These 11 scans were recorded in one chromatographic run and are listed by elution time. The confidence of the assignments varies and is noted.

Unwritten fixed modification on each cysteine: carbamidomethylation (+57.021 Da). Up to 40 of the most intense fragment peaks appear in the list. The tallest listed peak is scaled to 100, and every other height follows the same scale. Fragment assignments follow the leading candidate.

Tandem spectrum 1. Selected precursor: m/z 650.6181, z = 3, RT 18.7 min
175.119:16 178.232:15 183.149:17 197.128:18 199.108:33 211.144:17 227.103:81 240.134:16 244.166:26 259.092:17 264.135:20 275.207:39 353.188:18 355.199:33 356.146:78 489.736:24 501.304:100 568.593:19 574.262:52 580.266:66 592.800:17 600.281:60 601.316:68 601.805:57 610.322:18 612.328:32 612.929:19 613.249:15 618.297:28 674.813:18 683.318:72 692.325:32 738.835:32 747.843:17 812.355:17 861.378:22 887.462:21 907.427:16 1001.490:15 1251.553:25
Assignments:
- y2, 275.21
- y4, 501.30
- y8, 1001.49
- b2, 211.14
- y5-NH3, 612.33
- y10-H3PO4(2+), 600.28
- y12-H3PO4(2+), 692.33
- a2, 183.15
- internal PEK, 355.20
- internal PEE, 356.15
Sequences that fit:
#1 LPEEPSS(+79.97)EDEQQPEKK	more likely than not
#2 LPEEPS(+79.97)SEDEQQPEKK	less likely
Localization is not certain.

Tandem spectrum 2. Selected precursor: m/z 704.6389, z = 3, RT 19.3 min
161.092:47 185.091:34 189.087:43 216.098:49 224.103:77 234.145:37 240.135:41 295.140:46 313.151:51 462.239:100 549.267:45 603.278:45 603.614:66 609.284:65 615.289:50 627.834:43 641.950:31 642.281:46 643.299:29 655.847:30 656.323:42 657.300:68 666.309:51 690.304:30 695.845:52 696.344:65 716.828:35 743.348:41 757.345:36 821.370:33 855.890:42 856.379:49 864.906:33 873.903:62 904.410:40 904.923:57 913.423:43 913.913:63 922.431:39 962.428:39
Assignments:
- y2, 234.15
- y4, 462.24
- y5, 549.27
- y7, 743.35
- b2, 189.09
- y12-H3PO4(2+), 657.30
- y14-H3PO4(2+), 757.35
- y15-H3PO4(2+), 821.37
- y16-H3PO4(2+), 864.91
- y17-H3PO4(2+), 913.42
- a2, 161.09
- internal PSQ-H2O, 295.14
- internal PSQ, 313.15
Sequences that fit:
#1 STPSQVTS(+79.97)EEKDGHSPMSK	about even
#2 STPS(+79.97)QVTSEEKDGHSPMSK	less likely
#3 STPSQVT(+79.97)SEEKDGHSPMSK	less likely
Localization is not certain.

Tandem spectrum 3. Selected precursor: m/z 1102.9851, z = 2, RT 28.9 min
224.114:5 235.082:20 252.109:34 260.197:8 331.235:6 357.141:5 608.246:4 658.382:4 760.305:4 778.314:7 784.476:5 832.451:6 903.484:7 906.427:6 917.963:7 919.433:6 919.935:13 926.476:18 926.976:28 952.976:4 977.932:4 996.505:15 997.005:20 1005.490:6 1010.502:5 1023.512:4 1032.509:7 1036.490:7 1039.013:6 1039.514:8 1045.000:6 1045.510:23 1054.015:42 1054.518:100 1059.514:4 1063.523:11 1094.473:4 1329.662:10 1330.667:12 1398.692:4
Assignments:
- y2, 260.20
- y3, 331.24
- y8, 658.38
- y10, 832.45
- y11, 903.48
- y15, 1329.66
- b2, 252.11
- b6, 608.25
- y16-H3PO4, 1398.69
- b2-NH3, 235.08
- b8-H3PO4, 778.31
- a2, 224.11
- p-NH3(2+), 1094.47
- internal PGSD, 357.14
- y15 isotope, 1330.67
Sequences that fit:
#1 NHPGSDTS(+79.97)PEAEASSGGGGVALK	more likely than not
#2 NHPGSDT(+79.97)SPEAEASSGGGGVALK	less likely
Localization is not certain.

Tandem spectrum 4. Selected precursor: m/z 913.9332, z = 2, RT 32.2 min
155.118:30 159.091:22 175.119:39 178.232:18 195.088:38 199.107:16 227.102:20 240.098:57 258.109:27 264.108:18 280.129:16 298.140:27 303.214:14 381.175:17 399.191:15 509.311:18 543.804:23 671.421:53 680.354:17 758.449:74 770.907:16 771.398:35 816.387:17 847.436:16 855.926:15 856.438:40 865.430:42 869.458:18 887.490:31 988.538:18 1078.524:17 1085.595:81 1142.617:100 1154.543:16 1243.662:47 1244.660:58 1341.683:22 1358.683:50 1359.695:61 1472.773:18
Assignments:
- y1, 175.12
- y2, 303.21
- y6, 671.42
- y7, 758.45
- y8, 887.49
- y9, 988.54
- y10, 1085.60
- y11, 1142.62
- y12, 1243.66
- y13, 1358.68
- y15-H3PO4(2+), 770.91
- b3-H3PO4, 258.11
- internal PT, 199.11
- y12 isotope, 1244.66
- y13 isotope, 1359.70
Sequences that fit:
#1 STS(+79.97)IDTGPTESPASLKR	more likely than not
#2 S(+79.97)TSIDTGPTESPASLKR	less likely
#3 ST(+79.97)SIDTGPTESPASLKR	less likely
Localization is not certain.

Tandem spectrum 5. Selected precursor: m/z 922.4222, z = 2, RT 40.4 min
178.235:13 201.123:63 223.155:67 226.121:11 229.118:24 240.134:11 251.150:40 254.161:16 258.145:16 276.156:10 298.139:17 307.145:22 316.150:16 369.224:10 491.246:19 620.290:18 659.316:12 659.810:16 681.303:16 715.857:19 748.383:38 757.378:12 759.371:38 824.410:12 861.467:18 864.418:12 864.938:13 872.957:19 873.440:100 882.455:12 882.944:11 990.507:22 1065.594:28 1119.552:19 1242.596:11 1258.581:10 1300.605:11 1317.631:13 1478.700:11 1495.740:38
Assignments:
- y2, 276.16
- y4, 491.25
- y5, 620.29
- y6, 748.38
- y7, 861.47
- y8, 990.51
- y9, 1119.55
- b2, 229.12
- b3, 316.15
- y2-H2O, 258.15
- y11-H3PO4(2+), 659.32
- y12-H3PO4(2+), 715.86
- y13-H3PO4(2+), 759.37
- b3-H2O, 298.14
- a2, 201.12
Sequences that fit:
#1 DISIS(+79.97)EEEIKESQEK	highly likely
Matched intensity: 39%

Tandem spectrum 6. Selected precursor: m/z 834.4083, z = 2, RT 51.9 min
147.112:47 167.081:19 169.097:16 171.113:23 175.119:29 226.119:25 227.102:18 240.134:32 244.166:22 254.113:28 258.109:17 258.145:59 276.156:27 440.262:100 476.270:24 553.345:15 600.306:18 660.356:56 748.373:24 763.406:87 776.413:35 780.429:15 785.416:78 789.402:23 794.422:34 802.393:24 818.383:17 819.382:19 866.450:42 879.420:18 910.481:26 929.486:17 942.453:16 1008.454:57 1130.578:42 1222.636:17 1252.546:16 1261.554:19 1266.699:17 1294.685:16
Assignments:
- y1, 147.11
- y2, 276.16
- y4, 476.27
- y6, 660.36
- y7, 789.40
- y10, 1130.58
- b6, 748.37
- b7, 879.42
- b8, 1008.45
- y2-H2O, 258.15
- y11-H3PO4(2+), 600.31
- b4-H3PO4, 440.26
- b8-H3PO4, 910.48
- b11-H2O, 1261.55
- b12-H3PO4, 1294.69
- p-H3PO4(2+), 785.42
- internal EP, 227.10
Sequences that fit:
#1 RITS(+79.97)PLMEPSSIEK	highly likely
Matched intensity: 53%

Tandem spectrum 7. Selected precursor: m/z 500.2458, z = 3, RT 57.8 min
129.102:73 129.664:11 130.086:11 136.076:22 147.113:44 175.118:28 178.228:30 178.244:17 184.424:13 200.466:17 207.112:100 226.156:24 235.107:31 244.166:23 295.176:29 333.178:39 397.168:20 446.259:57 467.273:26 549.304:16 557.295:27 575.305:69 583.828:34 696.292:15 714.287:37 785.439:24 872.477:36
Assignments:
- y1, 147.11
- y3, 333.18
- y4, 446.26
- y5, 575.31
- y7, 785.44
- y8, 872.48
- y10(2+), 549.30
- b2, 235.11
- b6, 714.29
- y1-H2O, 129.10
- y1-NH3, 130.09
- y5-H2O, 557.30
- y11-H3PO4(2+), 583.83
- b7-H2O(2+), 397.17
- a2, 207.11
- internal PK, 226.16
Sequences that fit:
#1 SFS(+79.97)PKSPLELGEK	almost certain
Matched intensity: 74%

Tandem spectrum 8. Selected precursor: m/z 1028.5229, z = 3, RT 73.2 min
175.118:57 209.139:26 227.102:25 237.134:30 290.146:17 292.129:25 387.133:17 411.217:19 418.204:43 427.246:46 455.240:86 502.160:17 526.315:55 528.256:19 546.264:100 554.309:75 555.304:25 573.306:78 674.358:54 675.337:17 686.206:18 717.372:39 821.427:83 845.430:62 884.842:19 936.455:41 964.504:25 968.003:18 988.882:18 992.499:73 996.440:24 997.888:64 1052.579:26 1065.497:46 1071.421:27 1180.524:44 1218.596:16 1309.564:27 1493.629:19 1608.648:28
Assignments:
- y5, 573.31
- y10, 1052.58
- y5-H2O, 555.30
- b10-NH3(2+), 528.26
Sequences that fit:
#1 KQELANSSDVTLPDRPLS(+79.97)PPLTAPPTMK	about even
#2 TQHPTDANATSSRSHAIFQIFVKQQDR	less likely

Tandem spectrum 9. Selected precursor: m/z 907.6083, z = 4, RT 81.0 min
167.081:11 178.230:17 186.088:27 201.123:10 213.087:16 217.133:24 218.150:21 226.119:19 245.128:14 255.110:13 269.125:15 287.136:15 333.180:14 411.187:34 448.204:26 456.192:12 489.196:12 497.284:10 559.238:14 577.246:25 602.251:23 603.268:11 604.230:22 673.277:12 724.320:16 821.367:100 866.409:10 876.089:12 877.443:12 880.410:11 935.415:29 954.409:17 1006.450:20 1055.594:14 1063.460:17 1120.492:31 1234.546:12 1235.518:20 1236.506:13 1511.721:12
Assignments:
- y2, 218.15
- y3, 333.18
- y4, 448.20
- y5, 577.25
- y6, 724.32
- y7, 821.37
- y7(2+), 411.19
- y8, 935.42
- y9, 1006.45
- y10, 1063.46
- y11, 1120.49
- y12, 1234.55
- b2, 186.09
- b3, 287.14
- y2-NH3, 201.12
- y5-H2O, 559.24
- b3-H2O, 269.13
- internal PF-CO, 217.13
- internal PF, 245.13
- internal PFED, 489.20
- internal PFEDD, 604.23
Sequences that fit:
#1 GQTYATEWS(+79.97)DDESGNPFGGNEANGGANPFEDDAK	less likely
#2 GQTYATEWSDDES(+79.97)GNPFGGNEANGGANPFEDDAK	less likely
#3 GQTYAT(+79.97)EWSDDESGNPFGGNEANGGANPFEDDAK	less likely
Localization is not certain.

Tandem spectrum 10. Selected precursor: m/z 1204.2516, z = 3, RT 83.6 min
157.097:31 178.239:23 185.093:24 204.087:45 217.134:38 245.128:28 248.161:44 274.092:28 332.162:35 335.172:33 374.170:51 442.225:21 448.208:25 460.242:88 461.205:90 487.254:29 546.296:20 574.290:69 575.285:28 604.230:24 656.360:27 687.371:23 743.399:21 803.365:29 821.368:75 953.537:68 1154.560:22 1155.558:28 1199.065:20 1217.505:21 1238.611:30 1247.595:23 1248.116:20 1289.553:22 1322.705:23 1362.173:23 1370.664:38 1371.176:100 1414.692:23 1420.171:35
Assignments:
- y2, 248.16
- y4, 460.24
- y6, 656.36
- y7, 743.40
- y11, 1154.56
- b2, 185.09
- b3, 332.16
- b4, 461.21
- b5, 574.29
- b6, 687.37
- y4-H2O, 442.23
- a2, 157.10
- a5, 546.30
- internal PFE, 374.17
- internal PFEI, 487.25
- y11 isotope, 1155.56
Sequences that fit:
#1 SPFEIISPPAS(+79.97)PPEMTGQRVPSAPGQESPVPDTK	about even
#2 SPFEIIS(+79.97)PPASPPEMTGQRVPSAPGQESPVPDTK	less likely
#3 SPFEIISPPASPPEMTGQRVPS(+79.97)APGQESPVPDTK	less likely
#4 SPFEIISPPASPPEMT(+79.97)GQRVPSAPGQESPVPDTK	less likely
Localization is not certain.

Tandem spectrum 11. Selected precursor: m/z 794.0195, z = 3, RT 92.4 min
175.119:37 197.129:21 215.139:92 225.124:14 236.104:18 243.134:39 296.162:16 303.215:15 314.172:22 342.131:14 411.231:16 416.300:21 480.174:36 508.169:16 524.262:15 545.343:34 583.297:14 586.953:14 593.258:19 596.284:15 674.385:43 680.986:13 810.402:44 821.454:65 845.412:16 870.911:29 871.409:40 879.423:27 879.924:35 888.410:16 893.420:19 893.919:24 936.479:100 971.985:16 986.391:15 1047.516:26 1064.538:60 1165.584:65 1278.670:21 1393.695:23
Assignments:
- y1, 175.12
- y2, 303.22
- y3, 416.30
- y4, 545.34
- y5, 674.39
- y6, 821.45
- y6(2+), 411.23
- y7, 936.48
- y8, 1064.54
- y9, 1165.58
- y9(2+), 583.30
- y10, 1278.67
- y11, 1393.70
- y13(2+), 810.40
- b2, 243.13
- b3, 314.17
- y8-NH3, 1047.52
- y8-NH3(2+), 524.26
- b2-H2O, 225.12
- b3-H2O, 296.16
- a2, 215.14
- internal PED, 342.13
Sequences that fit:
#1 ELALS(+79.97)S(+79.97)PEDLTQDFEELKR	almost certain
Matched intensity: 67%

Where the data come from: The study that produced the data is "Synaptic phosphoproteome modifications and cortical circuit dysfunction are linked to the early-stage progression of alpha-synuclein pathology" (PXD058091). The sample comes from Mus musculus. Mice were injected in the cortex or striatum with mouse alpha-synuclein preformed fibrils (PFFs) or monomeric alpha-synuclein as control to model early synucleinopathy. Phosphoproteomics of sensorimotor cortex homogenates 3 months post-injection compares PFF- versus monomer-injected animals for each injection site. Conditions of this sample: strain: C57; material: sensorimotor cortex homogenate; treatment: monomeric alpha-synuclein (control); time: 3 months post-injection; extract: phosphopeptide enrichment (PolyMAC). Digestion: trypsin. Spectra were acquired by HCD fragmentation; the instrument was Orbitrap Fusion Lumos.